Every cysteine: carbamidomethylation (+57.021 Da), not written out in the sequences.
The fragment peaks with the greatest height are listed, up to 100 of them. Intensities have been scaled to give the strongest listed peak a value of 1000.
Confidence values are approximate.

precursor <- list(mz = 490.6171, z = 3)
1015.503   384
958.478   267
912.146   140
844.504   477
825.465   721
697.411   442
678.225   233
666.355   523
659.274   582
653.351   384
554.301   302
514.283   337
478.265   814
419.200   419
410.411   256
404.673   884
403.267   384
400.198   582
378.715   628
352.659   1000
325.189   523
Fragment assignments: y7-17^2 at 378.715, b3 at 400.198, y4 at 403.267, b6 at 697.411, b7 at 825.465, y8 at 844.504
Hits:
  NRELLAQLEAKGK, 90%
Calculated monoisotopic mass: 1468.8362 Da | Precursor mass error: -4.6 ppm | Cleavages seen: 5 of 12 | Protein match: Chemotaxis protein MotB (SAMN05444388_10823, A0A1M6PAU9) | Protein positions: 113-125 | Precursor neutral mass: 1468.829 Da

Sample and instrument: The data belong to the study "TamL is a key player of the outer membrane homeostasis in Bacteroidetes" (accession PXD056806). The analysed material came from Flavobacterium johnsoniae. Sample conditions: medium: CYE medium. The protein sample was treated with trypsin for digestion. Data acquired on timsTOF Pro.